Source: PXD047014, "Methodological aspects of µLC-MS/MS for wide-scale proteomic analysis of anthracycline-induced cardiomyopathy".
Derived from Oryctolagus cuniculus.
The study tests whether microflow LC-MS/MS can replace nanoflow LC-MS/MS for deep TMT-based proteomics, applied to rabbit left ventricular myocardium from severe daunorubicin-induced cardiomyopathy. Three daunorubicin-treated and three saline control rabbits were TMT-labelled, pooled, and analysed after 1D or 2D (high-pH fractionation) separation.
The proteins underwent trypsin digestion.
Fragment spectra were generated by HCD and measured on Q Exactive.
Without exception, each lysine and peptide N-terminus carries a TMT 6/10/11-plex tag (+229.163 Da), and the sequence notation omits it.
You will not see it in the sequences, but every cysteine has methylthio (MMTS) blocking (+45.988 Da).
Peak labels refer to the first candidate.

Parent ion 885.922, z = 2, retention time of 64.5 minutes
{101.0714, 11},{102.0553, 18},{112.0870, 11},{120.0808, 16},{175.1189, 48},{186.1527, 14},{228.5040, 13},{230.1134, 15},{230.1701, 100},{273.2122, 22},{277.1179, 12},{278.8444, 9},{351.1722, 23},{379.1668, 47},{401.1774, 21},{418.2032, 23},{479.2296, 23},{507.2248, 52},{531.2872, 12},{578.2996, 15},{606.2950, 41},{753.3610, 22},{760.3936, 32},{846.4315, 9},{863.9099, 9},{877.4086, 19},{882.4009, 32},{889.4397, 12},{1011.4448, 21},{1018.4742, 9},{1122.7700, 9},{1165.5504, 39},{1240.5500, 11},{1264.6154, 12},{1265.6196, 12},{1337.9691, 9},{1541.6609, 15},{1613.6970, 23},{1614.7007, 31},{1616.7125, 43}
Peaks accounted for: cleaved tag = 230.17; b2 = 507.22; y1 = 175.12; b1 = 379.17; b3 = 606.30; y10 = 1165.55; y7 = 760.39; b5 = 882.40; a1 = 351.17; y4 = 418.20; a2 = 479.23; b4 = 753.36; b6 = 1011.44; y4-NH3 = 401.18; precursor-NH3++ = 877.41; imm E = 102.06; imm F = 120.08; internal TQ = 230.11; a3 = 578.30; y5 = 531.29; y11 13C = 1265.62; internal FE = 277.12; y8 = 889.44; y11 = 1264.62; imm R-NH3 = 112.09; b8 = 1240.55; imm Q = 101.07; y9 = 1018.47
Peptide candidates:
- CQVFEETQIGGER (prob. 99%)
Modified residues: only the fixed ones
Molecular formula: C71[13C]4H120N19[15N]O25S2
Calculated mass: 1769.8279 Da
Matched intensity: 78%
Cleavages seen: 9 of 12
Residues whose order the peaks leave open: T7-Q8, G10-E12